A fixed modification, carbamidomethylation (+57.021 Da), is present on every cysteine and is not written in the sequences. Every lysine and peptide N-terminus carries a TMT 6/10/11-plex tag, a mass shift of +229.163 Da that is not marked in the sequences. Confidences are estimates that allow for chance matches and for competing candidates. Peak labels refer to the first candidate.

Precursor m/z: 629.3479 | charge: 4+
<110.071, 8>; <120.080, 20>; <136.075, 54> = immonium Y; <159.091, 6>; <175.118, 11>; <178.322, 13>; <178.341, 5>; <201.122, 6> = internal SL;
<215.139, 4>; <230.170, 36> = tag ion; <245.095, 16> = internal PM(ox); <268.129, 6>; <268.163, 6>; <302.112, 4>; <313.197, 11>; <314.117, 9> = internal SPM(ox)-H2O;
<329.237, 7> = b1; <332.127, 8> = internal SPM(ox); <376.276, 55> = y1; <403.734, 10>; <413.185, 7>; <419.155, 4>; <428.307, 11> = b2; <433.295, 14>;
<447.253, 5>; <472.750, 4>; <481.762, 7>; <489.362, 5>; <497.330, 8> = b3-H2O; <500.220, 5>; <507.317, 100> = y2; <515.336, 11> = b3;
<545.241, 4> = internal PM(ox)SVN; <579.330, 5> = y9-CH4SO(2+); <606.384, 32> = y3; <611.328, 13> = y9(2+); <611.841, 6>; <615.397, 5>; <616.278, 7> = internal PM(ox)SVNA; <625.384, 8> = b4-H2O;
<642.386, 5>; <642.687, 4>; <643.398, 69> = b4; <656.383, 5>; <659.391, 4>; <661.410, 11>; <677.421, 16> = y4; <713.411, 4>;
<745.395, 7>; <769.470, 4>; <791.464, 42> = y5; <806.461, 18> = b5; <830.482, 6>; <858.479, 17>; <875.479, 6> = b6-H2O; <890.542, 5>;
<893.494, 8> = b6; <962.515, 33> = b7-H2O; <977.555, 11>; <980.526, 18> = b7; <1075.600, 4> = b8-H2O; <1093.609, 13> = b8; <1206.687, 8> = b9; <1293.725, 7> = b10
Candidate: VVSQYSSLLSPM(ox)SVNAVMK (99%)
Formula: C105[13C]8H190N24[15N]2O33S2 | Precursor error: -0.6 ppm | Explained intensity: 72% | From protein: T-complex protein 1 subunit delta (CCT4, P50991) | Order taken from the database: P11-V14

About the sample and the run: The sample derives from Homo sapiens. Sample conditions: material: cultured cells. enzyme=trypsin. Fragment spectra were generated by HCD and measured on Orbitrap Fusion Lumos.